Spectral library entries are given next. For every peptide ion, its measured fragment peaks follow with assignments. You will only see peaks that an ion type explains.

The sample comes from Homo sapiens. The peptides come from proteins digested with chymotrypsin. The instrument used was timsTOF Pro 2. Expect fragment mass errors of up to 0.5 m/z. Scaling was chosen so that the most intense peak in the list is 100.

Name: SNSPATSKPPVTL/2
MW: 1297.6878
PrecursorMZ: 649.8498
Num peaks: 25
202.12 8 b2
233.18 9 y2
272.12 9 b3-NH3
289.14 8 b3
440.20 5 b5-NH3
496.82 9 y10-H2O(2+)
505.82 100 y10(2+)
526.35 54 y5
527.35 10 y5 M+1
540.33 23 b6-H2O or y11-H2O(2+)
549.34 41 y11(2+)
627.29 10 b7-H2O
640.86 23 precursor-H2O(2+)
645.30 13 b7
654.43 14 y6
741.46 41 y7
742.47 6 y7 M+1
842.50 42 y8
843.51 20 y8 M+1
913.53 22 y9
914.54 5 y9 M+1
1010.58 39 y10
1011.58 29 y10 M+1
1066.54 7 b11
1097.61 8 y11
Est. probability: 99%

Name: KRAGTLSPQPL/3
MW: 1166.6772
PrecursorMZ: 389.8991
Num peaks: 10
229.19 43 y2
357.75 28 b7(2+)
397.27 10 b8-H2O(2+)
406.27 36 b8(2+)
470.30 43 b9(2+)
514.33 7 b5
627.41 17 b6
696.43 36 b7-H2O
714.44 100 b7
715.44 30 b7 M+1
Est. probability: 99%